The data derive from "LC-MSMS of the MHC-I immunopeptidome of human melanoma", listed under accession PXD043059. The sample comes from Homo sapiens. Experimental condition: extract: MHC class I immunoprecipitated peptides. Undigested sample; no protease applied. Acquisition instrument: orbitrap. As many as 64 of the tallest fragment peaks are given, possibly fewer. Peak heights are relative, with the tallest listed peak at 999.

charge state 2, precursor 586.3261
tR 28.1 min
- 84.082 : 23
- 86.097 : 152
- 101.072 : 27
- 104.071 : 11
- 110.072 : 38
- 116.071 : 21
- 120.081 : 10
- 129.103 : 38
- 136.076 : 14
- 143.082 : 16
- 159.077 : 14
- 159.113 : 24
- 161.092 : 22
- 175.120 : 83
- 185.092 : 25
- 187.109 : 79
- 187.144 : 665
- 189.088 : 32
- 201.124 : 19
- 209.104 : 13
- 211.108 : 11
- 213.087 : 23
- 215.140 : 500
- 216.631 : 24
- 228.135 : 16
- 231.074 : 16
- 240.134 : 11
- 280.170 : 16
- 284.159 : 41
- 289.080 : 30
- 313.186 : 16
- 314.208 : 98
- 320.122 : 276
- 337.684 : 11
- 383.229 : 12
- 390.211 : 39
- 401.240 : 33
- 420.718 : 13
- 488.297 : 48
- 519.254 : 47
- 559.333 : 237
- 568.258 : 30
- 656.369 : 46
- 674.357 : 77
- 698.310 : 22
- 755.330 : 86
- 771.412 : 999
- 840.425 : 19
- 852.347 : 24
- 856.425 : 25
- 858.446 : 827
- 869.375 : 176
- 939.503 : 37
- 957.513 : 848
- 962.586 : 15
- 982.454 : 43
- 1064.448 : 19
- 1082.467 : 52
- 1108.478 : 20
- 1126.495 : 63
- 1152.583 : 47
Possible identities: {"TIVSPDAGGAKR": "99%"}
Modified residues: none
Formula: C49H86N16O17
Calculated mass: 1170.6357 Da
Mass error: +1.7 ppm
Intensity explained: 77%
Protein's organism: Homo sapiens
Observed mass: 1170.638 Da
What each peak is: 84.082 (K-NH3 immonium), 86.097 (L/I immonium), 159.113 (int VS-CO), 175.120 (y1), 185.092 (int SP), 187.109 (int VS), 187.144 (a2), 213.087 (int PD), 215.140 (b2), 280.170 (y6^2), 284.159 (int VSP), 314.208 (b3), 337.684 (y7^2), 383.229 (b4-H2O), 401.240 (b4), 420.718 (y9-H2O^2), 488.297 (y5), 559.333 (y6), 674.357 (y7), 771.412 (y8), 858.446 (y9), 939.503 (y10-H2O), 957.513 (y10)